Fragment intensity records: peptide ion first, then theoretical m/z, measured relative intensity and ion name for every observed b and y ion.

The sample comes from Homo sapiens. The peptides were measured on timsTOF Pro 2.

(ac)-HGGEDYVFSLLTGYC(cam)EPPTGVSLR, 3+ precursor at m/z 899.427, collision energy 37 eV
288.203	94	y2
365.216	198	y7++
375.235	231	y3
413.743	528	y8++
474.303	198	y4
517.714	203	b9++
531.325	149	y5
558.279	169	y10++
574.256	78	b10++
630.798	216	b11++
632.373	283	y6
639.811	359	y11++
668.322	244	y12++
681.322	448	b12++
709.833	260	b13++
718.846	276	y13++
729.425	289	y7
775.388	331	y14++
791.365	244	b14++
826.478	999	y8
831.930	148	y15++
955.521	302	y9
984.428	188	b17++
1034.421	44	b9
1080.046	247	y19++
1083.478	84	b19++
1115.551	372	y10
1147.505	185	b10
1205.039	167	b22++
1260.589	83	b11
1278.615	159	y11
1335.636	143	y12
1361.637	83	b12
1418.659	68	b13
1436.684	125	y13

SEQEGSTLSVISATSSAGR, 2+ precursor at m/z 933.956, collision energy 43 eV
345.140	993	b3
474.183	293	b4
578.289	636	y6
618.237	808	b6
649.326	897	y7
719.284	592	b7
736.358	528	y8
832.368	611	b8
849.442	910	y9
919.400	547	b9
948.511	471	y10
1035.543	999	y11
1148.627	484	y12
1249.675	465	y13

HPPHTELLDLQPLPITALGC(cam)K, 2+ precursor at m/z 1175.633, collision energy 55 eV
477.249	999	y4
859.471	976	y8
1040.516	764	b9
1069.607	636	y10
1491.795	166	b13

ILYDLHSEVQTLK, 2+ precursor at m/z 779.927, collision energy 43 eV
390.239	643	b3
505.266	705	b4
588.372	960	y5
717.414	891	y6
804.446	999	y7
941.505	503	y8
971.483	418	b8
1169.616	534	y10
1332.679	232	y11

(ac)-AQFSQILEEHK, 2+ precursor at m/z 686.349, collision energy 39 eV
413.214	754	y3
476.214	390	b4
717.357	533	b6
830.441	999	b7
959.483	610	b8
1130.584	415	y9

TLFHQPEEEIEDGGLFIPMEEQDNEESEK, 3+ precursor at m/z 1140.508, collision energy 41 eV
363.187	668	y3
732.793	674	y12++
735.316	250	y6
791.855	999	b14++
848.397	424	b15++
850.342	656	y7
853.420	523	b7
862.870	709	y14++
921.931	343	b16++
947.922	128	y16++
976.433	883	y17++
978.401	831	y8
978.473	859	b17++
1033.947	453	y18++
1107.444	494	y9
1464.579	244	y12
1582.702	395	b14

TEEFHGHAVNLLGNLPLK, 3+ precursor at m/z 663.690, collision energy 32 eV
260.197	447	y2
357.250	719	y3
360.140	380	b3
419.678	852	b7++
455.196	776	b8++
470.334	909	y4
504.730	719	b9++
507.209	238	b4
561.752	871	b10++
584.377	419	y5
618.294	733	b11++
641.398	676	y6
644.267	238	b5
674.836	371	b12++
703.347	599	b13++
741.931	719	y14++
754.482	999	y7
760.368	138	b14++
838.348	419	b7
865.436	266	b16++
867.566	423	y8
879.986	509	y16++
909.385	837	b8
944.507	419	y17++
981.609	366	y9
1008.453	124	b9
1151.715	328	y11

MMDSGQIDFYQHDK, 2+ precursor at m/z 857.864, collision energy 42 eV
263.088	797	b2
378.115	864	b3
399.199	635	y3
522.169	607	b5
527.257	709	y4
650.227	432	b6
690.321	999	y5
763.311	385	b7
837.389	385	y6
878.338	695	b8
952.416	797	y7
1065.500	635	y8
1250.580	358	y10
1337.612	560	y11
1453.588	560	b12

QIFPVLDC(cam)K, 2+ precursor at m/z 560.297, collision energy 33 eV
242.150	421	b2
307.143	551	y2
422.170	999	y3
535.254	561	y4
634.323	988	y5
731.376	648	y6
878.444	410	y7

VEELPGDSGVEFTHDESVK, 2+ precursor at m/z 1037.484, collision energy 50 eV
333.213	403	y3
358.161	789	b3
462.256	431	y4
471.245	743	b4
577.283	352	y5
714.342	409	y6
740.346	358	b7
815.389	380	y7
962.458	596	y8
983.468	999	b10
1091.500	369	y9
1112.511	358	b11
1190.569	210	y10
1334.622	312	y12
1360.627	568	b13
1497.686	210	b14
1603.724	307	y15